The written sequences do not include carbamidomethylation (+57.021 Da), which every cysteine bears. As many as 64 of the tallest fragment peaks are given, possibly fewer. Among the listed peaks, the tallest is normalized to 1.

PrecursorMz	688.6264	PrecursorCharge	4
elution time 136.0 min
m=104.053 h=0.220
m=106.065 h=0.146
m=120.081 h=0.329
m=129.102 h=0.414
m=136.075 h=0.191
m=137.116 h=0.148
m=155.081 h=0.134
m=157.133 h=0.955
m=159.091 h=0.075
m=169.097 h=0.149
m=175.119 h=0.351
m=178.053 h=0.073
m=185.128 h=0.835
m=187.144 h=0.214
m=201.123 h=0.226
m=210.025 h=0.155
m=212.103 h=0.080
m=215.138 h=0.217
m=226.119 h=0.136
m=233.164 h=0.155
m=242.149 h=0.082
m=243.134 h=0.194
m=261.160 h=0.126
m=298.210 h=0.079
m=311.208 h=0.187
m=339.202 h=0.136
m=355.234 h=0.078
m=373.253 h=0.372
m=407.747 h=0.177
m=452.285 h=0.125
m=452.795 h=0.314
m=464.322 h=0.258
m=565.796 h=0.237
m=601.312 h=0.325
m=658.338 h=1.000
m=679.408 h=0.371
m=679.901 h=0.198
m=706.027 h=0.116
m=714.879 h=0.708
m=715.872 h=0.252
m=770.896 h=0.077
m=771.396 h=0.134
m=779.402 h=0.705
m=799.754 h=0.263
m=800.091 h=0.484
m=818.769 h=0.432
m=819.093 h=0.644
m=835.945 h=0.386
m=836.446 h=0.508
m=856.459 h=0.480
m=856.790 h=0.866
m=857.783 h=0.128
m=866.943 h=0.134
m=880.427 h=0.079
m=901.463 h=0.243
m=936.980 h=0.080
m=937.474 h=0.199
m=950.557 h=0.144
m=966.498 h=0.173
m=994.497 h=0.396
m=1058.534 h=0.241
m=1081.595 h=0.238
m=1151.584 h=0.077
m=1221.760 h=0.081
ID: ALLGPALKDAMLELNASNDRGIDVVR, 0.99
Mods: none
Formula: C118H203N35O38S
Calculated monoisotopic mass: 2750.4749 Da
From protein: Replication factor C subunit 2 (RFC2, P35250)
Order taken from the database: A1-L2, A6-L7, S17-D19, R20-D23
Peaks accounted for: {"104.053": "immonium M", "155.081": "int GP", "157.133": "a2+", "169.097": "int PA", "175.119": "y1+", "185.128": "b2+", "215.138": "int LE-CO", "226.119": "int GPA", "243.134": "int LE", "298.210": "b3+", "339.202": "int LGPA", "355.234": "b4+", "373.253": "y3+", "407.747": "y7++", "452.285": "b5+", "565.796": "y10++", "601.312": "y11++", "658.338": "y12++", "706.027": "y19+++", "714.879": "y13++", "770.896": "y14-NH3++", "771.396": "y14-NH3++ isotope", "779.402": "y14++", "799.754": "y22+++", "800.091": "y22+++ isotope", "818.769": "y23+++", "835.945": "y15++", "836.446": "y15++ isotope", "856.459": "y24+++", "856.790": "y24+++ isotope", "901.463": "y16++", "936.980": "y17++", "950.557": "b10+", "994.497": "y18++", "1058.534": "y19++", "1081.595": "b11+"}

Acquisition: Sample species: Homo sapiens. Sample conditions: material: UPS1 protein standard spike-in; dose: 600 fmol UPS1; method: Q Exactive shotgun LC-MS/MS. Digest: trypsin. Frag. method: HCD.